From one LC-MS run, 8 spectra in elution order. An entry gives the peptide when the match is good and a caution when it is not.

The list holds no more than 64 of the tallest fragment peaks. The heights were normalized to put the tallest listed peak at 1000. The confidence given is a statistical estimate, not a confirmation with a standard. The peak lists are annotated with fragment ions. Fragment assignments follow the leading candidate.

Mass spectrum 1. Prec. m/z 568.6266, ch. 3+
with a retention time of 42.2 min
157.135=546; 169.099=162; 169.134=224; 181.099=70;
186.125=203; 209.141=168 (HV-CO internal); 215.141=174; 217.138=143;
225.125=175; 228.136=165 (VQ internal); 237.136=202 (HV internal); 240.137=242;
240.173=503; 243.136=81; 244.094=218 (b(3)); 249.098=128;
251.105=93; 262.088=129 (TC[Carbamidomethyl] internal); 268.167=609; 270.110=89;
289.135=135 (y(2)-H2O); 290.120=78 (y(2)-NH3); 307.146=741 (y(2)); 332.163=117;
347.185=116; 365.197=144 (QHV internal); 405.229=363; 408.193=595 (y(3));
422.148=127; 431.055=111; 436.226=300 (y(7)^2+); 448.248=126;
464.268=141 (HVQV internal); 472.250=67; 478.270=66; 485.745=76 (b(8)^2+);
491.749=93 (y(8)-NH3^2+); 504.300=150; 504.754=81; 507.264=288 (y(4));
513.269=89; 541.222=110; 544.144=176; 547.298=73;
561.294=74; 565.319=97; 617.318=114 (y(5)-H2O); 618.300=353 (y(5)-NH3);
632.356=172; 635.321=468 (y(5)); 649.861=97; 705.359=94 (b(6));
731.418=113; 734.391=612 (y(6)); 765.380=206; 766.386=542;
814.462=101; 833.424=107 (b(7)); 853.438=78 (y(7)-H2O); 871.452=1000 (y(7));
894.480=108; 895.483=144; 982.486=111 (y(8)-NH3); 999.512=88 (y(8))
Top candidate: AGDYK[Carbamidomethyl]IQHVQVTC[Carbamidomethyl]K
Certainty: likely, 70%

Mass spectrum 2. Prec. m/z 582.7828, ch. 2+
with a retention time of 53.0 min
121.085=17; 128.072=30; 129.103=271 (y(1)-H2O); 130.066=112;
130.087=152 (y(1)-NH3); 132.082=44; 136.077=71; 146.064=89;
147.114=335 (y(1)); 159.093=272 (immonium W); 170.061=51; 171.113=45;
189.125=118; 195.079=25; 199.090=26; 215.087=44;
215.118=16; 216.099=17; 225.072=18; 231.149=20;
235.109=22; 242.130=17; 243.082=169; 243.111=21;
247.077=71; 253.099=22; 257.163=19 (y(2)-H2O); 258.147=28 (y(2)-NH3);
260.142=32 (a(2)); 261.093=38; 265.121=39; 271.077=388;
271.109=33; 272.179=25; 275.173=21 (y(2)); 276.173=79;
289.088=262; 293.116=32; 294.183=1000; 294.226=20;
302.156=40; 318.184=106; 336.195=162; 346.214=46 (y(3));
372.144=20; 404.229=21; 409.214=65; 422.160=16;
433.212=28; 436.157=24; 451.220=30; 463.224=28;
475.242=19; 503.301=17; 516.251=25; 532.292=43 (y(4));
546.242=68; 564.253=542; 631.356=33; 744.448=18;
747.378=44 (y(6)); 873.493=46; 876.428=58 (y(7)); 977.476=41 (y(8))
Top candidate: WTESQWAQK with an M+1 precursor
Certainty: confident, 99%
Monoisotopic mass: 1162.5407 Da; From protein: Large ribosomal subunit protein eL14 (RpL14, Q5UAS4); Order not fixed by the main ion series: S4-Q5

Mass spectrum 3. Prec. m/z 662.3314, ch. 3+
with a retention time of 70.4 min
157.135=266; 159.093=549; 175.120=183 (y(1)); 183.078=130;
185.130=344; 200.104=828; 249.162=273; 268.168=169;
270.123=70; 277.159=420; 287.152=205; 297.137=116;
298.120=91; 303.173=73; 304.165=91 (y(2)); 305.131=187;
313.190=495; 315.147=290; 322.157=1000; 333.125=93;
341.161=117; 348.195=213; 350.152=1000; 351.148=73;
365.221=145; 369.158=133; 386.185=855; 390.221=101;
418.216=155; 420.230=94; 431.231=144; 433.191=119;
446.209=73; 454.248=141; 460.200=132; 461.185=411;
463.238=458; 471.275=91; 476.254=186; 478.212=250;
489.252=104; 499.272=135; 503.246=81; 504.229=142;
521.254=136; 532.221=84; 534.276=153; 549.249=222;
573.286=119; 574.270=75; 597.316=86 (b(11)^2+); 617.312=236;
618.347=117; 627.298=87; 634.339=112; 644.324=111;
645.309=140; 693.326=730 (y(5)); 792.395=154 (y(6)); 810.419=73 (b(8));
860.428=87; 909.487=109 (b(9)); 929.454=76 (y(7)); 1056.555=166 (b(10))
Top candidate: VGSSLHTQVFHVPYEER
Certainty: likely, 75%

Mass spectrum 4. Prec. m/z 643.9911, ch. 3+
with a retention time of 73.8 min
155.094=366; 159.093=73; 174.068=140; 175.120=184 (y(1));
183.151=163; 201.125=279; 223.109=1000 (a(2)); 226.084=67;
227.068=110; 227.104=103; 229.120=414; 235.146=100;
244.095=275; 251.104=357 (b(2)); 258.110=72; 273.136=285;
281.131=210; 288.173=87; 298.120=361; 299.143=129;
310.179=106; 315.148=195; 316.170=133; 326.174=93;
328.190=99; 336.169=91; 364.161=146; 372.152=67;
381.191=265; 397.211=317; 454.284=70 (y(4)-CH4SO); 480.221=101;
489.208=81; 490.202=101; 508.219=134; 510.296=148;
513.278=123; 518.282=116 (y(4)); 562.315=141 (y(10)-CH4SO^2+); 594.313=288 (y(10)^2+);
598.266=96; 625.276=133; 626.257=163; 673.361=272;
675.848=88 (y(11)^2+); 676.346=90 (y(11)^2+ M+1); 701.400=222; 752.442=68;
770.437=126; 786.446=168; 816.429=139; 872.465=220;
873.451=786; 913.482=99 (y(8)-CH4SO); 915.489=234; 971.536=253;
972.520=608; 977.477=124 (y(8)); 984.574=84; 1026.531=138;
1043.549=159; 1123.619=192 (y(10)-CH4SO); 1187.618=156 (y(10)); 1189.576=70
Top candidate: SYVEVYPIDESKPVM[Oxidation]R with an M+2 precursor
Certainty: likely, 65%

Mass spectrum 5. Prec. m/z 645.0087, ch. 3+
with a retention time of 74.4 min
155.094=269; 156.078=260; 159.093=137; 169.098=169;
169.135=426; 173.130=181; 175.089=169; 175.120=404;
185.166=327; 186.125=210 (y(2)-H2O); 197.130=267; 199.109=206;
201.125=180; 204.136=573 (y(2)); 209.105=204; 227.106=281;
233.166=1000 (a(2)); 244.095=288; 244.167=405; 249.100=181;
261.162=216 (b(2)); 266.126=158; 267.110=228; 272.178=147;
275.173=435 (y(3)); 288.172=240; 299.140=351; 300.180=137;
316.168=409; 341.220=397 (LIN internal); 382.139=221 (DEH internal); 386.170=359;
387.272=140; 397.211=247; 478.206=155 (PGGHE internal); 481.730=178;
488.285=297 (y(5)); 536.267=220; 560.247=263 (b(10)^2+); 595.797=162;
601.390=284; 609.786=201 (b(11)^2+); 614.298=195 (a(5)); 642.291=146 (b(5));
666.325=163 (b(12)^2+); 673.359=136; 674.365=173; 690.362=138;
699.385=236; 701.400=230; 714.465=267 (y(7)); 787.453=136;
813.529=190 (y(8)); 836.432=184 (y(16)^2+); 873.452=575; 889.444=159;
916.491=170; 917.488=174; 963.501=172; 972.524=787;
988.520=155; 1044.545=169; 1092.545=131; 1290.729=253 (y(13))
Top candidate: FLDEHPGGHEVLINVAGK with an M+1 precursor
Certainty: probable, 90%
Monoisotopic mass: 1930.9901 Da; From protein: Cytochrome b5 (100127129, Q2F5S4); Order not fixed by the main ion series: F1-L2, D3-H5, P6-E10, N14-V15, G17-K18

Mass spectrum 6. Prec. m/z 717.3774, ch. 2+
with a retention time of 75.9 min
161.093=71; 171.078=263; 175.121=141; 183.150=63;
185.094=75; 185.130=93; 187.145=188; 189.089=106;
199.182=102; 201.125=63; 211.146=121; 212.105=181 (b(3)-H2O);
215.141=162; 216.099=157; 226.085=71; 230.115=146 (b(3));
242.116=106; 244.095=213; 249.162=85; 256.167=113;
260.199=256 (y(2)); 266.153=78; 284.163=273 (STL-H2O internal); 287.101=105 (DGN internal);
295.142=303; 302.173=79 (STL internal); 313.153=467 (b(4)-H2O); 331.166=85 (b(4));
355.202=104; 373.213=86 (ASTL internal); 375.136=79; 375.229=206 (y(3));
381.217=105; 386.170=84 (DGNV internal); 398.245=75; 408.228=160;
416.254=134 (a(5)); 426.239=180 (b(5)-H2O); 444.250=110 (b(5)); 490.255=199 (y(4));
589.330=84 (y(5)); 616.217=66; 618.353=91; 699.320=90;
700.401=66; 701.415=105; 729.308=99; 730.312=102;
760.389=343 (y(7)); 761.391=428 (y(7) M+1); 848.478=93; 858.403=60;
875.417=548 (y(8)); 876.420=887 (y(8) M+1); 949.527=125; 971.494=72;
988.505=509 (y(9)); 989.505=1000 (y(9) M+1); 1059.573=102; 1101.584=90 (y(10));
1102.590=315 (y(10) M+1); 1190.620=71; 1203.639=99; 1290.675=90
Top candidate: AASTLIDGNVDDLK with an M+2 precursor
Certainty: confident, 99%
Monoisotopic mass: 1430.7253 Da; Order not fixed by the main ion series: A1-S3, G8-N9, L13-K14

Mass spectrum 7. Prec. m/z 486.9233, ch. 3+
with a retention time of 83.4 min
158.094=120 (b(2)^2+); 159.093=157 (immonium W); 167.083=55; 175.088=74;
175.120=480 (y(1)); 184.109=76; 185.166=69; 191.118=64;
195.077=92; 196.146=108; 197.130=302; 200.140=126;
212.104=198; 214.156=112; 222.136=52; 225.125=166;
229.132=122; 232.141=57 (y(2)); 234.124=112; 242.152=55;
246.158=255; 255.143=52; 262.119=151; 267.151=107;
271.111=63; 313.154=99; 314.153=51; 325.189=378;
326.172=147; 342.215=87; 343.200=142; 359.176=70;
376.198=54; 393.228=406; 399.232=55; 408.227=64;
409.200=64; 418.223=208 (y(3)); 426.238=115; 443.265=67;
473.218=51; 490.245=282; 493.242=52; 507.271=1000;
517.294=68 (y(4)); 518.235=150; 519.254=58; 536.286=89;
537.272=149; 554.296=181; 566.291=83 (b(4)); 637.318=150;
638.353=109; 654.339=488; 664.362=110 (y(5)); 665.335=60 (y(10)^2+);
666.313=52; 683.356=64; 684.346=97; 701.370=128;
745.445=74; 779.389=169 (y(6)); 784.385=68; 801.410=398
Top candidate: KWNHLDFVWGR with an M+1 precursor
Certainty: confident, 99%
Monoisotopic mass: 1456.7364 Da; From protein: Lipase (A0A8R2R965); Order not fixed by the main ion series: N3-H4

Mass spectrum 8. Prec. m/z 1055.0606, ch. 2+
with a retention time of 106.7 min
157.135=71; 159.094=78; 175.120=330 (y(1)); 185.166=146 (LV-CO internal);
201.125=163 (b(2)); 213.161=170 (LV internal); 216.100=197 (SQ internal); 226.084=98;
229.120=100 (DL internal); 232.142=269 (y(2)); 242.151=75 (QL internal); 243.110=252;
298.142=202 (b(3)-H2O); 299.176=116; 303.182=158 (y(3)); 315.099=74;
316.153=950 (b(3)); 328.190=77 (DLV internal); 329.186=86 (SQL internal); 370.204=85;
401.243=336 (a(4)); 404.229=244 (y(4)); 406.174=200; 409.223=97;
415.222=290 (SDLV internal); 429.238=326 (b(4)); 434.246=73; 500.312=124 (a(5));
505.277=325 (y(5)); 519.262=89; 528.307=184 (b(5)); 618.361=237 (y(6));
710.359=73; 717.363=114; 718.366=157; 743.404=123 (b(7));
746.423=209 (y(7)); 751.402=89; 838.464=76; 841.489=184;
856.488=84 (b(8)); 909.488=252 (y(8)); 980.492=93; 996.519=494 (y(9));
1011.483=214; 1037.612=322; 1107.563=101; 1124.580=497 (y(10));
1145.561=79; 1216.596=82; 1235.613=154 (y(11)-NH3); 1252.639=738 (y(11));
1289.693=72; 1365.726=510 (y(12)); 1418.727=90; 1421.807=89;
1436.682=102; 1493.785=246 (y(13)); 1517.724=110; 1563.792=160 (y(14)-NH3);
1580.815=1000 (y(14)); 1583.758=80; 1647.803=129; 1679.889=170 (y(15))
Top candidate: LSDLVSQLQQSYQLTTAGR with an M+1 precursor
Certainty: confident, 99%
Monoisotopic mass: 2107.0909 Da; Order not fixed by the main ion series: L1-S2

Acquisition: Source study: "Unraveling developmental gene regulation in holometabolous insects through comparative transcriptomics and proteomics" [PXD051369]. This one is from Bombyx mori. Conditions of this sample: material: whole animal; time: egg, freshly laid (white); stage: egg. Proteins were subjected to digestion with trypsin. Data were collected with HCD fragmentation on Orbitrap Exploris 480.